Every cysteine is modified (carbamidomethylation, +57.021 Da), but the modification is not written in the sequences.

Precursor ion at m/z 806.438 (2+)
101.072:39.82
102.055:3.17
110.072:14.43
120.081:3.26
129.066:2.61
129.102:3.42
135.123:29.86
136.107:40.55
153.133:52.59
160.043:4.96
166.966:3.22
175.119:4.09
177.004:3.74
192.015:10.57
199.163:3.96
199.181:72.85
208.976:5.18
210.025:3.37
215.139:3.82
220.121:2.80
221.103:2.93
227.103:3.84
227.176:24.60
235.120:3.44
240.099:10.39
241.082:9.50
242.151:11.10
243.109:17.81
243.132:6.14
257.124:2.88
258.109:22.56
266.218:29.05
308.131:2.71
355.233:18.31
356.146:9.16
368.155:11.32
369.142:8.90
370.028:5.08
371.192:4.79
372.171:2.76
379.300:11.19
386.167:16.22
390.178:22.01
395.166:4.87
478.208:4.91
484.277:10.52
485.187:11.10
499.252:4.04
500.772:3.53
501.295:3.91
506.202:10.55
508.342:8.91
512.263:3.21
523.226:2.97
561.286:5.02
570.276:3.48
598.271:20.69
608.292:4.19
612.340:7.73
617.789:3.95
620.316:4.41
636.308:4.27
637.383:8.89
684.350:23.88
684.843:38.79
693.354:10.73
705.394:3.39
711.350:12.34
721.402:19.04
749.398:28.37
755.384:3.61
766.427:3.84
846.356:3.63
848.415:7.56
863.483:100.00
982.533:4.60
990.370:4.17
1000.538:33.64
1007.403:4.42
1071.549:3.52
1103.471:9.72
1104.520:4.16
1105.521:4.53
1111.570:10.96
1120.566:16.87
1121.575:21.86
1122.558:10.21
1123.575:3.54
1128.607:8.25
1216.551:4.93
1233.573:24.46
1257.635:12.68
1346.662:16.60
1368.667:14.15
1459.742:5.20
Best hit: LIQEQHPEEELIK(+6.02), probability 0.99
Formula: C65[13C]6H116N18O24
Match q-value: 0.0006
Observed mass: 1610.861 Da
Stretches of unproven order: none
Fragment ions: 153.133 y1; 266.218 y2; 379.300 y3; 508.342 y4; 637.383 y5; 766.427 y6; 863.483 y7; 1000.538 y8; 500.772 y8(2+); 1128.607 y9; 1257.635 y10; 693.354 y11(2+); 227.176 b2; 355.233 b3; 484.277 b4; 612.340 b5; 749.398 b6; 1104.520 b9; 1233.573 b10; 1346.662 b11; 1459.742 b12; 135.123 y1-H2O; 136.107 y1-NH3; 982.533 y8-H2O; 1111.570 y9-NH3; 620.316 y10-H2O(2+); 1368.667 y11-NH3; 684.350 y11-H2O(2+); 684.843 y11-NH3(2+); 1216.551 b10-NH3; 608.292 b10-H2O(2+); 199.181 a2; 721.402 a6; 215.139 EL-CO internal; 227.103 PE internal; 235.120 HP internal; 240.099 QE-H2O internal; 242.151 IQ internal; 243.132 EL internal; 258.109 QE internal; 356.146 PEE internal; 368.155 QEQ-H2O internal; 371.192 IQE internal; 386.167 QEQ internal; 395.166 EQH internal; 485.187 PEEE internal; 499.252 IQEQ internal; 523.226 QEQH internal; 598.271 PEEEL internal; 101.072 Imm-Q; 102.055 Imm-E; 110.072 Imm-H; 1105.521 b9 M+1

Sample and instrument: Organism: Mus musculus. Conditions of this sample: material: embryonic stem cells; silac mix: Tet1 FLAG IP (light) vs empty vector IP (heavy). Proteins were digested with trypsin. Setup: LTQ Orbitrap Velos, HCD.